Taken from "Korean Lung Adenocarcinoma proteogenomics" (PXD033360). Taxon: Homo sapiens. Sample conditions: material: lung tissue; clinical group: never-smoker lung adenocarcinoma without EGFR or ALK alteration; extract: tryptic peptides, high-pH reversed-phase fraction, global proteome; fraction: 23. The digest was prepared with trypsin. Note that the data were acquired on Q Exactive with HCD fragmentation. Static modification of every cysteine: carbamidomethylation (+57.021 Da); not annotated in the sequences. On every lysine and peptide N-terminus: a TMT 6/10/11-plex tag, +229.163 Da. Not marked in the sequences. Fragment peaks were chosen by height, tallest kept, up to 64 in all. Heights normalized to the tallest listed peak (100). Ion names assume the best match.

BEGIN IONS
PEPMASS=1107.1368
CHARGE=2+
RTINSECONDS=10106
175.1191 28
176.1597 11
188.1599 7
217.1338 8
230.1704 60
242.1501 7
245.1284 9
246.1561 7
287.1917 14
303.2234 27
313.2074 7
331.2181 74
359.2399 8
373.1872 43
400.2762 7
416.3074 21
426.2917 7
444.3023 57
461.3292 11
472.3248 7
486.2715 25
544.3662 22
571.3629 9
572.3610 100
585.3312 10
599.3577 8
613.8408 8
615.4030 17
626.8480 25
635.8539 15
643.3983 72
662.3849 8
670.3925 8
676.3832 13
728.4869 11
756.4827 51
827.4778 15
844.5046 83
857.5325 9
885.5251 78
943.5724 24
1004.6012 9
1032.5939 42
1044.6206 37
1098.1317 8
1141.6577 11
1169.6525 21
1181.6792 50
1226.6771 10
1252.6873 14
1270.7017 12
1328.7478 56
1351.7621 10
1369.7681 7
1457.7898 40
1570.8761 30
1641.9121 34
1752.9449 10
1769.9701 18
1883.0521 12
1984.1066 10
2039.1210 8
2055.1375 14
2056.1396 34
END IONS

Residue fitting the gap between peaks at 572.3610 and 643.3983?
The gap is 71.0373, which matches alanine (A), residue mass 71.0371.

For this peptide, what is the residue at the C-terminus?
That is arginine (R).

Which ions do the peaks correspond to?
175.1191 -> y1, 246.1561 -> y2, 359.2399 -> y3, 472.3248 -> y4, 844.5046 -> y7, 943.5724 -> y8, 1044.6206 -> y9, 1181.6792 -> y10, 1328.7478 -> y11, 1457.7898 -> y12, 1570.8761 -> y13, 1641.9121 -> y14, 1769.9701 -> y15, 1883.0521 -> y16, 331.2181 -> b1, 444.3023 -> b2, 572.3610 -> b3, 643.3983 -> b4, 756.4827 -> b5, 885.5251 -> b6, 1032.5939 -> b7, 1169.6525 -> b8, 585.3312 -> b8++, 1270.7017 -> b9, 635.8539 -> b9++, 1369.7681 -> b10, 827.4778 -> y7-NH3, 1752.9449 -> y15-NH3, 426.2917 -> b2-H2O, 1252.6873 -> b9-H2O, 626.8480 -> b9-H2O++, 1351.7621 -> b10-H2O, 676.3832 -> b10-H2O++, 303.2234 -> a1, 416.3074 -> a2, 544.3662 -> a3, 615.4030 -> a4, 728.4869 -> a5, 857.5325 -> a6, 1004.6012 -> a7, 1141.6577 -> a8, 1098.1317 -> p-H2O++, 217.1338 -> int. PF-CO, 242.1501 -> int. LQ, 245.1284 -> int. PF, 373.1872 -> int. PFQ, 486.2715 -> int. PFQL, 599.3577 -> int. PFQLL, 670.3925 -> int. PFQLLA, 230.1704 -> tag ion

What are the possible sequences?
TLQALEFHTVPFQLLAR (confident, 99%)

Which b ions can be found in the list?
b1, b2, b3, b4, b5, b6, b7, b8, b9 and b10.